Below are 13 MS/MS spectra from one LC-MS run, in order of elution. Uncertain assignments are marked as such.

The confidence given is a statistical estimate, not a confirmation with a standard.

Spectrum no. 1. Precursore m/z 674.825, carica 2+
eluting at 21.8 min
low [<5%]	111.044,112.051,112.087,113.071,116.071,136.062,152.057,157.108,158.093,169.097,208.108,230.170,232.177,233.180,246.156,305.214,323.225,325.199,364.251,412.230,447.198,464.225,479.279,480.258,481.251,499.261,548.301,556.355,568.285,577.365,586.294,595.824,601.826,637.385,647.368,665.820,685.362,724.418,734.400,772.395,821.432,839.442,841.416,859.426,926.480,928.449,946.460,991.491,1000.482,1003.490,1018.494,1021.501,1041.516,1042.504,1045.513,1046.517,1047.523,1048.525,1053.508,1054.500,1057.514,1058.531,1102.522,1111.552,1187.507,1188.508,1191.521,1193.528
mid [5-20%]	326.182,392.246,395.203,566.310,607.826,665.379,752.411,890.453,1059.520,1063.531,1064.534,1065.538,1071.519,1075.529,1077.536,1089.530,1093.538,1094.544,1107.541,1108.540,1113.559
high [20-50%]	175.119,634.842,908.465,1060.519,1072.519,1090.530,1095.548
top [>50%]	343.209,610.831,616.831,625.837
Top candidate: (+304.21)-SSSVSSS(+79.97)PAR
Certainty: 99%
What each peak is:
- imm R-17, 112.09
- y1-18, 157.11
- y1-17, 158.09
- y1, 175.12
- y2, 246.16
- cleaved tag, 305.21
- y3-18, 325.20
- y3-17, 326.18
- y3, 343.21
- a1, 364.25
- b1, 392.25
- y4-98, 412.23
- b2, 479.28
- y5-98, 499.26
- b3-18, 548.30
- b3, 566.31
- y6-98, 586.29
- precursor-98^2+, 625.84
- a4, 637.39
- b4-18, 647.37
- b4, 665.38
- precursor-18^2+, 665.82
- y7-98, 685.36
- a5, 724.42
- b5-18, 734.40
- b5, 752.41
- y8-98, 772.40
- b6-18, 821.43
- b6, 839.44
- y9-98, 859.43
- b7-98, 908.47

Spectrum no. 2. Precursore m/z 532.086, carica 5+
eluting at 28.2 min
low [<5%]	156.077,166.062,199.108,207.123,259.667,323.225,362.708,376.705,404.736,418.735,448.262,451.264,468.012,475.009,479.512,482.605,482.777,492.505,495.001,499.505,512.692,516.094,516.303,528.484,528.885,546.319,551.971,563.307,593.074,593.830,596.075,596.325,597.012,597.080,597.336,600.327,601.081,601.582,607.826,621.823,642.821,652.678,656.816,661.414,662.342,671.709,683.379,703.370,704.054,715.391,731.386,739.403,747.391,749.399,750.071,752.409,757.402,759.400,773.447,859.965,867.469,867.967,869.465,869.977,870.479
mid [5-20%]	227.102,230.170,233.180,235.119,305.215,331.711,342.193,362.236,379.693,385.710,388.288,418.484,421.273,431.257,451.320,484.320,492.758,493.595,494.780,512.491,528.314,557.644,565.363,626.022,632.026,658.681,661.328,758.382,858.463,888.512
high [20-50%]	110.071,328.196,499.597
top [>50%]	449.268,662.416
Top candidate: (+304.21)-GSPHSEGGK(+304.21)RS(+79.97)PEPNK(+304.21)
Certainty: 75%
Alternatives: (+304.21)-GSPHS(+79.97)EGGK(+304.21)RSPEPNK(+304.21) (confidence 20%)
What each peak is for the leading candidate:
- imm H, 110.07
- internal-PE-28, 199.11
- internal-PH-28, 207.12
- internal-PE, 227.10
- internal-PH, 235.12
- cleaved tag, 305.22
- y3^2+, 331.71
- b4^2+, 342.19
- b1, 362.24
- b5-18^2+, 376.71
- b5^2+, 385.71
- a2, 421.27
- b2-18, 431.26
- b2, 449.27
- y1, 451.32
- b9^3+, 482.61
- precursor-98^5+, 512.49
- precursor-98^5+ iso1, 512.69
- b3-18, 528.31
- precursor-18^5+, 528.48
- b3, 546.32
- y2, 565.36
- y12^3+, 658.68
- y3, 662.42
- b4, 683.38
- y4-18, 773.45
- y10-18^2+, 870.48
- y5, 888.51

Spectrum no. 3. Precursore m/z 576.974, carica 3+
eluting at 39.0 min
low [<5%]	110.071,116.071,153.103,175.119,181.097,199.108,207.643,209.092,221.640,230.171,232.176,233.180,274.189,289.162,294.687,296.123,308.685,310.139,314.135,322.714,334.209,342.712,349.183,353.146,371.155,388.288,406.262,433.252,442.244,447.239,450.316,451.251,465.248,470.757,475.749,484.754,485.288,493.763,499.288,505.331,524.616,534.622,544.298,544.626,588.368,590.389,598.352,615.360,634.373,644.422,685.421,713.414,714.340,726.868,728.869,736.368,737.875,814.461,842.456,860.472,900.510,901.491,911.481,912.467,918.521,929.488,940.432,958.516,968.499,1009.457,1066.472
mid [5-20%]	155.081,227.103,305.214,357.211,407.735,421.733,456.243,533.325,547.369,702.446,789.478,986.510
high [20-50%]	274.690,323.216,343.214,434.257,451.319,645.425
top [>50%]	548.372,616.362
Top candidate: (+304.21)-EVT(+79.97)PESGPPK(+304.21)
Certainty: 99%
What each peak is:
- internal-GP, 155.08
- internal-PE-28, 199.11
- internal-PE-18, 209.09
- internal-PE, 227.10
- y2^2+, 274.69
- internal-PES-18, 296.12
- cleaved tag, 305.21
- internal-PES, 314.14
- y3^2+, 323.22
- y4-17^2+, 343.21
- internal-PESG, 371.16
- a1, 406.26
- b1, 434.26
- y6-17^2+, 451.25
- y1, 451.32
- y7-18^2+, 499.29
- a2, 505.33
- b2, 533.33
- y2, 548.37
- b3-98, 616.36
- y3, 645.43
- y4-17, 685.42
- y4, 702.45
- b4-98, 713.41
- b3, 714.34
- y5, 789.48
- b5-98, 842.46
- y6-18, 900.51
- y6-17, 901.49
- y6, 918.52
- b6-98, 929.49
- b5, 940.43
- b7-98, 986.51
- b6-18, 1009.46
- b7-18, 1066.47

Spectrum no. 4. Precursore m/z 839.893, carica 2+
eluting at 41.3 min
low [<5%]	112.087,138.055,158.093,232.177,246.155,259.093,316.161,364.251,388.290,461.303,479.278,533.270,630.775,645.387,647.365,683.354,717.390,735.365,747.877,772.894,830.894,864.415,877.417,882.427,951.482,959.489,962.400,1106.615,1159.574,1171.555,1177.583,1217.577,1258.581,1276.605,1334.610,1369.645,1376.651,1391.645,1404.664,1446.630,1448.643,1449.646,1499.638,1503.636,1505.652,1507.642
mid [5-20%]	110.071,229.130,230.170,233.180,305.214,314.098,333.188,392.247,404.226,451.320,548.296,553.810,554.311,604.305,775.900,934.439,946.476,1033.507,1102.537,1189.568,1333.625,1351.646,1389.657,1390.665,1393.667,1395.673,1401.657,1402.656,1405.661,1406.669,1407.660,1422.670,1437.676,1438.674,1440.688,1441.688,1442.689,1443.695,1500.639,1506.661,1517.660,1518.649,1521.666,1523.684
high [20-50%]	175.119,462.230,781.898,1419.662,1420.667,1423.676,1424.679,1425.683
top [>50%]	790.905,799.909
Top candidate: (+304.21)-SSS(+79.97)VGC(+57.02)LAEASAR
Certainty: 99%
What each peak is:
- imm R-17, 112.09
- y1-17, 158.09
- y1, 175.12
- y2-17, 229.13
- y2, 246.16
- cleaved tag, 305.21
- y3-17, 316.16
- y3, 333.19
- a1, 364.25
- b1, 392.25
- y4, 404.23
- b2, 479.28
- y5, 533.27
- b3-98, 548.30
- y6, 604.31
- b4-98, 647.37
- y7, 717.39
- precursor-98^2+, 790.91
- precursor-18^2+, 830.89
- b6-98, 864.42
- y8, 877.42
- y9, 934.44
- b6, 962.40
- y10, 1033.51
- y11-98, 1102.54
- b9-98, 1177.58
- y12-98, 1189.57

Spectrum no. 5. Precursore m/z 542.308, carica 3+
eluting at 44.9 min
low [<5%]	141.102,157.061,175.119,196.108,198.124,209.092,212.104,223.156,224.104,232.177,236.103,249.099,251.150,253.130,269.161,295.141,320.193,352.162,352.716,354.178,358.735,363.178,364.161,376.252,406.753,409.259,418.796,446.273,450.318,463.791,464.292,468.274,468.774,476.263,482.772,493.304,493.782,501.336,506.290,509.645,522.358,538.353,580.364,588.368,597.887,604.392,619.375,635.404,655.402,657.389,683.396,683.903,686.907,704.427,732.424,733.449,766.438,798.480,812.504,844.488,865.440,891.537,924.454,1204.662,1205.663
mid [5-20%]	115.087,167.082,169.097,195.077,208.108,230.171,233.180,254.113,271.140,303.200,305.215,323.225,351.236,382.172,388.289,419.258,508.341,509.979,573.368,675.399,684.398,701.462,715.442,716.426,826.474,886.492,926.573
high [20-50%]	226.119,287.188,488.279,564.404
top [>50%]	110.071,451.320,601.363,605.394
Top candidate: (+304.21)-NS(+79.97)LPQHLK(+304.21)
Certainty: 99%
What each peak is:
- imm H, 110.07
- cleaved tag, 305.22
- y3^2+, 351.24
- internal-PQH, 363.18
- y4-17^2+, 406.75
- b1, 419.26
- y1, 451.32
- y5^2+, 463.79
- y5^2+ iso1, 464.29
- internal-LPQH, 476.26
- b2-98, 488.28
- precursor-98^3+, 509.65
- y2, 564.40
- b3-98, 601.36
- y3, 701.46
- b5-98, 826.47
- b5, 924.45
- y5, 926.57

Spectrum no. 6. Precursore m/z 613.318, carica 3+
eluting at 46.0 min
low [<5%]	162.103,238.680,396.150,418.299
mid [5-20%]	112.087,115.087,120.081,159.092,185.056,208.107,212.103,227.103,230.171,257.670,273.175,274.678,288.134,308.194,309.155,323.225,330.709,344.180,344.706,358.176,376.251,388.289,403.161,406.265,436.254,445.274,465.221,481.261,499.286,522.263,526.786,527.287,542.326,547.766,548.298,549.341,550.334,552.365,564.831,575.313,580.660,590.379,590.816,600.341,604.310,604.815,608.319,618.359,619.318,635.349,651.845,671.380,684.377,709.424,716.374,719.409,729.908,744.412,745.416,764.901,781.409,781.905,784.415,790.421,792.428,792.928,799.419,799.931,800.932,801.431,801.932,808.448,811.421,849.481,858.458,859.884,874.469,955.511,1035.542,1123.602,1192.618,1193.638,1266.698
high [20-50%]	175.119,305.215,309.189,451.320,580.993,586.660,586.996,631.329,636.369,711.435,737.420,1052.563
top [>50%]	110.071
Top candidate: (+304.21)-SRS(+79.97)APPNLWAAQR
Certainty: 95%
What each peak is:
- imm R-17, 112.09
- imm W, 159.09
- y1, 175.12
- b2^2+, 274.68
- cleaved tag, 305.22
- internal-PPN, 309.16
- b3-98^2+, 309.19
- b4-98^2+, 344.71
- b3^2+, 358.18
- y9^2+, 526.79
- b7^2+, 547.77
- precursor-98^3+, 580.66
- b8^2+, 604.31
- b8^2+ iso1, 604.82
- internal-PPNLW, 608.32
- y5, 631.33
- y6, 744.41
- y7, 858.46
- y8, 955.51
- y9-17, 1035.54
- y9, 1052.56
- y10, 1123.60
- y11-98, 1192.62

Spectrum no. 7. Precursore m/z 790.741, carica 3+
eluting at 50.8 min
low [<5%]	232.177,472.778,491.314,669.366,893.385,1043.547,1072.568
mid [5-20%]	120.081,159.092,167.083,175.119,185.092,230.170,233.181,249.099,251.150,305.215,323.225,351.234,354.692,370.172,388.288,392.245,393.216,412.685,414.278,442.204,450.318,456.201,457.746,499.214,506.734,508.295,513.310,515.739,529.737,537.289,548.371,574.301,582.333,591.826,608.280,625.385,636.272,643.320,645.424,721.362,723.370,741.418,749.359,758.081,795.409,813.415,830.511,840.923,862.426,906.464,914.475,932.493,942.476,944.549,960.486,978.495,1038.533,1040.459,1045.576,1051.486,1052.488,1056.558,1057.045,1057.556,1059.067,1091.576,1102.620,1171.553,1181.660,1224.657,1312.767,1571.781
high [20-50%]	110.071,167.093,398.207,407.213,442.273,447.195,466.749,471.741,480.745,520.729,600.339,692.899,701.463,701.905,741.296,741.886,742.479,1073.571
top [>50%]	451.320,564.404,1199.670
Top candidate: (+304.21)-HAS(+79.97)SGSFLPSANEHLK(+304.21)
Certainty: 95%
Alternatives: (+304.21)-HASS(+79.97)GSFLPSANEHLK(+304.21) (confidence 5%)
What each peak is for the leading candidate:
- imm H, 110.07
- imm F, 120.08
- internal-PS-18, 167.08
- internal-PS, 185.09
- internal-HL, 251.15
- cleaved tag, 305.22
- y3^2+, 351.23
- internal-PSAN, 370.17
- b6-98^2+, 407.21
- b5^2+, 412.69
- a1, 414.28
- b1, 442.27
- b6-18^2+, 447.20
- y1, 451.32
- b6^2+, 456.20
- y5^2+, 472.78
- b7-98^2+, 480.75
- internal-PSANE, 499.21
- y6^2+, 508.30
- b2, 513.31
- b7-18^2+, 520.73
- b7^2+, 529.74
- b8-98^2+, 537.29
- y2, 564.40
- b3-98, 582.33
- y8-17^2+, 591.83
- y8^2+, 600.34
- internal-PSANEH, 636.27
- b4-98, 669.37
- y3, 701.46
- precursor-98^3+, 758.08
- b6-98, 813.42
- y4, 830.51
- b6-18, 893.39
- y5, 944.55
- b7-98, 960.49
- b7-18, 1040.46
- b8-98, 1073.57
- y7, 1102.62
- b8, 1171.55
- y8-18, 1181.66
- y8, 1199.67
- y9, 1312.77
- b13-98, 1571.78

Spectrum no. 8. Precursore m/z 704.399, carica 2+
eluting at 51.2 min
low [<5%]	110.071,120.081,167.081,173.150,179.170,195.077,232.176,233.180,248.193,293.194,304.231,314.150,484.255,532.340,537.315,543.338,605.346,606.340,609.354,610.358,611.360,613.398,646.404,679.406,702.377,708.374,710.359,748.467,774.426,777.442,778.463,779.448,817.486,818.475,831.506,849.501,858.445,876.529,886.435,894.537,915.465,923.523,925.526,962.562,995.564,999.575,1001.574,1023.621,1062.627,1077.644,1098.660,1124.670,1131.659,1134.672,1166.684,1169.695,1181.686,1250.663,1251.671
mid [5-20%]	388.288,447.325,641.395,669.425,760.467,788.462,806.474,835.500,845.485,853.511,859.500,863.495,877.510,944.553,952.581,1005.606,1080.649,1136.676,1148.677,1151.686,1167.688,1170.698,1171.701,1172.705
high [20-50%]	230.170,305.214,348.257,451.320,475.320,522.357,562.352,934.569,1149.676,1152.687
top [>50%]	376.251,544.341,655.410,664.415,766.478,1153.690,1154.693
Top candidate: (+304.21)-AVS(+79.97)PFAK(+304.21)
Certainty: 99%
What each peak is:
- imm F, 120.08
- cleaved tag, 305.21
- a1, 348.26
- b1, 376.25
- a2, 447.33
- y1, 451.32
- b2, 475.32
- y2, 522.36
- b3-98, 544.34
- b4-98, 641.40
- precursor-98^2+, 655.41
- y3, 669.43
- y4-18, 748.47
- y4, 766.48
- b5-98, 788.46
- y5-98, 835.50
- a5, 858.45
- b6-98, 859.50
- b5, 886.44
- y5-18, 915.47
- y6-98, 934.57

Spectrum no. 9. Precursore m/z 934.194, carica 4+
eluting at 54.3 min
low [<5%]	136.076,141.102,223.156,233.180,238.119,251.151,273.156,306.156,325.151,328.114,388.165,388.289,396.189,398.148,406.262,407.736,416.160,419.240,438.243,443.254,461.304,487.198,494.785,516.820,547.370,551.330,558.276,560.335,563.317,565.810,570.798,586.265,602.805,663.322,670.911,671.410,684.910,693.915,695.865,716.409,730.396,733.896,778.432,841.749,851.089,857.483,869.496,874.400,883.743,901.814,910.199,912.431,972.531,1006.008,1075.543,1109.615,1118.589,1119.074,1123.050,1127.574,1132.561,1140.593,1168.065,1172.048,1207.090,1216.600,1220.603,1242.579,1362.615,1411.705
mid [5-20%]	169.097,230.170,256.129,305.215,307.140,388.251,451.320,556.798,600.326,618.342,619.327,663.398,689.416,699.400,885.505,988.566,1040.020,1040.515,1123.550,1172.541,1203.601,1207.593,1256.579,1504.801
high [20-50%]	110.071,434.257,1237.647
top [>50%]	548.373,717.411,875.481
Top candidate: (+304.21)-EPSVPASC(+57.02)AVSATYERS(+79.97)PS(+79.97)PAHLPDDPK(+304.21)
Certainty: 70%
Alternatives: (+304.21)-EPSVPASC(+57.02)AVS(+79.97)ATYERSPS(+79.97)PAHLPDDPK(+304.21) (confidence 15%); (+304.21)-EPSVPASC(+57.02)AVSAT(+79.97)YERSPS(+79.97)PAHLPDDPK(+304.21) (confidence 5%)
What each peak is for the leading candidate:
- imm H, 110.07
- imm Y, 136.08
- internal-PA-28, 141.10
- internal-PA, 169.10
- internal-HL-28, 223.16
- internal-PAS-18, 238.12
- internal-HL, 251.15
- internal-PAS, 256.13
- cleaved tag, 305.22
- internal-PAH, 306.16
- internal-PDD, 328.11
- a1, 406.26
- internal-PASC(+57.02), 416.16
- internal-PAHL, 419.24
- b1, 434.26
- y5^2+, 438.24
- y1, 451.32
- internal-PASC(+57.02)A, 487.20
- y6^2+, 494.79
- y2, 548.37
- y7^2+, 563.32
- internal-PASC(+57.02)AV, 586.27
- b3-18, 600.33
- b3, 618.34
- y3, 663.40
- a4, 689.42
- b4-18, 699.40
- b4, 717.41
- y11-98^2+, 730.40
- y4, 778.43
- y5, 875.48
- b6, 885.51
- b7, 972.53
- y6, 988.57
- b17-98^2+, 1040.02
- b17-98^2+ iso1, 1040.52
- b8, 1132.56
- b9, 1203.60

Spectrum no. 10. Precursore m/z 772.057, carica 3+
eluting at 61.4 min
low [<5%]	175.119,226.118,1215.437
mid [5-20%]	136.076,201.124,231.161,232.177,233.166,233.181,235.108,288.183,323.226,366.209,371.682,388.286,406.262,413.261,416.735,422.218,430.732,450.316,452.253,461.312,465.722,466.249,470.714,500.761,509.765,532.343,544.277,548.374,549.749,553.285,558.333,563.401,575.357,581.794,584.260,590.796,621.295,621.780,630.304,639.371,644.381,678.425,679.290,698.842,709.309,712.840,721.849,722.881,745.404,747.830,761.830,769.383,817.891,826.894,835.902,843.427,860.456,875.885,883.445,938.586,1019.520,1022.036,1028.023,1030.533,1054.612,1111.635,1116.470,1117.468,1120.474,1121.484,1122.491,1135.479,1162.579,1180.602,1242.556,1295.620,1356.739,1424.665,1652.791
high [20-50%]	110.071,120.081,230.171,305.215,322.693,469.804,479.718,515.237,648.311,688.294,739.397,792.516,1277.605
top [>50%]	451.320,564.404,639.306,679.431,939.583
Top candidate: (+304.21)-RNS(+79.97)SEASSGDFLDLK(+304.21)
Certainty: 99%
What each peak is:
- imm F, 120.08
- b1^2+, 231.16
- b2^2+, 288.18
- cleaved tag, 305.22
- b3-98^2+, 322.69
- b4-98^2+, 366.21
- b3^2+, 371.68
- b5-98^2+, 430.73
- y1, 451.32
- b1, 461.31
- b6-98^2+, 466.25
- b5-18^2+, 470.71
- b5^2+, 479.72
- b7-98^2+, 509.77
- b6^2+, 515.24
- b7-18^2+, 549.75
- b8-98^2+, 553.29
- b2-17, 558.33
- y2, 564.40
- b2, 575.36
- b9-98^2+, 581.79
- b9-18^2+, 621.78
- b10-98^2+, 639.31
- b3-98, 644.38
- b10-18^2+, 679.29
- y3, 679.43
- b10^2+, 688.29
- b11-98^2+, 712.84
- precursor-98^3+, 739.40
- b11^2+, 761.83
- b12-98^2+, 769.38
- y4, 792.52
- b13-98^2+, 826.89
- b5-98, 860.46
- b13^2+, 875.89
- b14-98^2+, 883.45
- y5, 939.58
- y6, 1054.61
- y7, 1111.64
- b9-98, 1162.58
- b10-98, 1277.61
- y10, 1356.74
- b11-98, 1424.67
- b13-98, 1652.79

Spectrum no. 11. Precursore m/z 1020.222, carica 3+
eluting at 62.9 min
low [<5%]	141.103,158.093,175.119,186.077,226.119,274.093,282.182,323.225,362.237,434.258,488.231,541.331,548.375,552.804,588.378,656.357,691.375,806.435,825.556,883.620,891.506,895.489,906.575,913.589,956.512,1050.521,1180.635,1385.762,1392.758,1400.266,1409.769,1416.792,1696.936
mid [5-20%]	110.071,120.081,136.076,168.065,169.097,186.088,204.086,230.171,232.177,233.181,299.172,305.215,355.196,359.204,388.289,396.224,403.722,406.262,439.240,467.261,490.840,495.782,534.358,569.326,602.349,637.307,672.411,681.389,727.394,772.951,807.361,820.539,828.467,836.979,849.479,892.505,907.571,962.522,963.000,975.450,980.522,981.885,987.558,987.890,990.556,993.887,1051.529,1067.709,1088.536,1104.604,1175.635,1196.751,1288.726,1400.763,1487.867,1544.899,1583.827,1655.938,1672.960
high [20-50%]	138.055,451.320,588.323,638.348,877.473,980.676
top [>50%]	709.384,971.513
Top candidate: (+304.21)-TYS(+79.97)APAINAIQGGSFESPK(+304.21)K(+304.21)
Certainty: 99%
What each peak is:
- imm F, 120.08
- imm Y, 136.08
- internal-AP-28, 141.10
- internal-NA-28, 158.09
- internal-AP, 169.10
- internal-NA, 186.09
- internal-PAI, 282.18
- internal-AIN, 299.17
- cleaved tag, 305.22
- internal-PAIN, 396.22
- b1, 406.26
- y1, 451.32
- internal-PAINA, 467.26
- y3^2+, 490.84
- y4^2+, 534.36
- a2, 541.33
- b2, 569.33
- b3-98, 638.35
- y6^2+, 672.41
- b4-98, 709.38
- y9^2+, 772.95
- b5-98, 806.44
- b4, 807.36
- y10-17^2+, 828.47
- y10^2+, 836.98
- b6-98, 877.47
- y2, 883.62
- b6, 975.45
- y3, 980.68
- precursor-98^3+, 987.56
- precursor-98^3+ iso1, 987.89
- b7-98, 990.56
- y4, 1067.71
- b7, 1088.54
- b8-98, 1104.60
- b9-98, 1175.64
- y5, 1196.75
- b10-98, 1288.73
- b11-98, 1416.79
- y8, 1487.87
- y9, 1544.90
- y10-17, 1655.94
- y10, 1672.96

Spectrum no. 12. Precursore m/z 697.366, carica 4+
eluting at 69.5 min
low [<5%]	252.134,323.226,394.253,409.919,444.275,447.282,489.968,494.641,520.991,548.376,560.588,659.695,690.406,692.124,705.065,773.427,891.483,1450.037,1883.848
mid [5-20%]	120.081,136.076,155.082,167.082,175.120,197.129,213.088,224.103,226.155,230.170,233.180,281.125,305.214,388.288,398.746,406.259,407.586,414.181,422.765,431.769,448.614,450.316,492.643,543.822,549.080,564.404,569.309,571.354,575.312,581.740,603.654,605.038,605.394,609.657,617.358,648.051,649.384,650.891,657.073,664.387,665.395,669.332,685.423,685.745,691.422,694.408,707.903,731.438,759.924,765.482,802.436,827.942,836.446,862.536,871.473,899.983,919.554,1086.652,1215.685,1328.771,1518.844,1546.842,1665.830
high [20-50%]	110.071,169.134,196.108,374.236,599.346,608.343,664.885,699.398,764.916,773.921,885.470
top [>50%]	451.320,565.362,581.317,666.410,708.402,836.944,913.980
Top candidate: (+304.21)-TRPWLQELSMGS(+79.97)PGPVTNK(+304.21)
Certainty: 98%
What each peak is:
- internal-PG, 155.08
- internal-PV-28, 169.13
- internal-PV, 197.13
- internal-PGP, 252.13
- cleaved tag, 305.21
- y4-18^2+, 374.24
- b1, 406.26
- y5-18^2+, 422.77
- y5^2+, 431.77
- y1, 451.32
- b6^2+, 543.82
- y2, 565.36
- b7^2+, 608.34
- y3-17, 649.38
- b8^2+, 664.89
- y3, 666.41
- b9-18^2+, 699.40
- b9^2+, 708.40
- b10-18^2+, 764.92
- y4, 765.48
- b10^2+, 773.92
- b11^2+, 802.44
- b12-98^2+, 836.94
- y5, 862.54
- b13-98^2+, 885.47
- b14-98^2+, 913.98
- y6, 919.55
- b7, 1215.69
- b8, 1328.77
- a10, 1518.84
- b10, 1546.84

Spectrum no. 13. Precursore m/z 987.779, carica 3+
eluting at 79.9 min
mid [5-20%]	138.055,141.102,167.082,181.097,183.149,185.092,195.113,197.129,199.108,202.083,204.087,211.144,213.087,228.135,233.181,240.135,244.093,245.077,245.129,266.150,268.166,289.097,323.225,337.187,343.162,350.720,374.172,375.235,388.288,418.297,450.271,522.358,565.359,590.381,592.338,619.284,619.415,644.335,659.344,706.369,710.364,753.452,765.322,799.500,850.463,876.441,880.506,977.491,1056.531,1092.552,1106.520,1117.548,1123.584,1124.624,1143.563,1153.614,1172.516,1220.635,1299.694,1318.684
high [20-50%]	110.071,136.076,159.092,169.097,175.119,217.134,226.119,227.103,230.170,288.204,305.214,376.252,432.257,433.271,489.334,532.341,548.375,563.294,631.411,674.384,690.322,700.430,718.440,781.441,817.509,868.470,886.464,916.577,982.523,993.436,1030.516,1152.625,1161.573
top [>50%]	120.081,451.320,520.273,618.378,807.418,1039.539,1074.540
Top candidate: (+304.21)-ALEYSNGIFDC(+57.02)QSPTS(+79.97)PFMGSLR
Certainty: 90%
What each peak is:
- imm F, 120.08
- imm Y, 136.08
- y1, 175.12
- y2, 288.20
- cleaved tag, 305.21
- y3, 375.24
- b1, 376.25
- y4, 432.26
- b2, 489.33
- y5, 563.29
- a3, 590.38
- b3, 618.38
- y6, 710.36
- a4, 753.45
- y13-18^2+, 765.32
- b4, 781.44
- y7, 807.42
- b5-18, 850.46
- b5, 868.47
- y8-98, 876.44
- y9-98, 977.49
- b6, 982.52
- b7, 1039.54
- y10-98, 1074.54
- a8, 1124.62
- b8, 1152.63
- y11-98, 1161.57
- y10, 1172.52
- b9, 1299.69

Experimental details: The material is from Homo sapiens. Sample conditions: strain: HEC-50B; material: cells; time: 12 days culture; extract: phosphopeptides (Fe-NTA enrichment); mixed conditions: wild type and MAPK14 knockout, 2D monolayer and 3D spheroid; fraction: 1. Enzymatic digestion was performed using trypsin. These are HCD spectra acquired on Orbitrap Exploris 480.